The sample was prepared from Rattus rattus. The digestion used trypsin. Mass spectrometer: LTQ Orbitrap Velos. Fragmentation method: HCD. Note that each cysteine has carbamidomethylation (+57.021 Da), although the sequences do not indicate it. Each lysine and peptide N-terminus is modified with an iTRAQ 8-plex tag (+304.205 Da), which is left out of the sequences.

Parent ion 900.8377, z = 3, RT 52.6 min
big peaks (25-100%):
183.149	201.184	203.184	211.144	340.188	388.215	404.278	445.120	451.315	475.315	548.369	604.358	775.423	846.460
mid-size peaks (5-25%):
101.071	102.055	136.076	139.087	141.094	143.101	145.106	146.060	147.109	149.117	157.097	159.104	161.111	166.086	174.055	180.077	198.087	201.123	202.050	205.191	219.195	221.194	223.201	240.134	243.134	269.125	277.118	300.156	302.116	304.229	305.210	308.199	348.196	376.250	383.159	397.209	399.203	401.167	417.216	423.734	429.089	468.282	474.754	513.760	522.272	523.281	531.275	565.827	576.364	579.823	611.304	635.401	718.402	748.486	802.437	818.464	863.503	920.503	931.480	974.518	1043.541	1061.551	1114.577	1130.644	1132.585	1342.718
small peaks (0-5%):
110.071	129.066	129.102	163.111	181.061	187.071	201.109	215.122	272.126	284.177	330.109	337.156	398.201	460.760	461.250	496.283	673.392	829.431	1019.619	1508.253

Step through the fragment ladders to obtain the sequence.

The precursor is at m/z 900.8377, its charge is 3+, and its neutral mass is 2699.491 Da.

y ions read from the C-terminal end; the starting point is water plus a proton (19.018):
y1 451.315: +432.297 = K(+304.21)
y2 548.369: +97.054 = P
y3 635.401: +87.032 = S
y4 748.486: +113.085 = L/I
y5 863.503: +115.017 = D
MH+ - last y ion: 1837.00 = a stretch of undetermined residues

The b series is read from the N-terminus and starts from a proton (1.007):
b1 404.278: +403.271 = V with the terminal +304.21
b2 475.315: +71.037 = A
b3 604.358: +129.043 = E
b4 718.402: +114.044 = N
b5 775.423: +57.021 = G
b6 846.460: +71.037 = A
b7 974.518: +128.058 = Q
b8 1061.551: +87.033 = S
b9 1132.585: +71.034 = A
b11 1342.718: +210.133 = a gap consistent with L/I + P

Across the two ladders, b 1342.718 to the complement of y 863.503: 495.28 = a stretch of undetermined residues

Together the steps give VAENGAQSA<210.133><495.28>DLSPK, with each open stretch written as its mass. Any L could be I.

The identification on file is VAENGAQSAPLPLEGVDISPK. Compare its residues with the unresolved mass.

PL accounts for the 210.133 gap (calc. 210.137).
PLEGV accounts for the 495.28 gap (calc. 495.269).
Whole peptide: calculated 2699.496 Da, measured 2699.491.

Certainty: confident, 99%
Annotation: 101.071 [imm. Q]; 102.055 [imm. E]; 272.126 [int GVD]; 300.156 [int LEG]; 305.210 [cleaved tag]; 308.199 [int PLP]; 340.188 [int PLE]; 397.209 [int PLEG]; 401.167 [int EGVD]; 404.278 [b1]; 451.315 [y1]; 475.315 [b2]; 496.283 [int PLEGV]; 548.369 [y2]; 576.364 [a3]; 604.358 [b3]; 611.304 [int PLEGVD]; 635.401 [y3]; 718.402 [b4]; 748.486 [y4]; 775.423 [b5]; 818.464 [a6]; 829.431 [b6-NH3]; 846.460 [b6]; 863.503 [y5]; 974.518 [b7]; 1043.541 [b8-H2O]; 1061.551 [b8]; 1114.577 [b9-H2O]; 1130.644 [y8-H2O]; 1132.585 [b9]; 1342.718 [b11]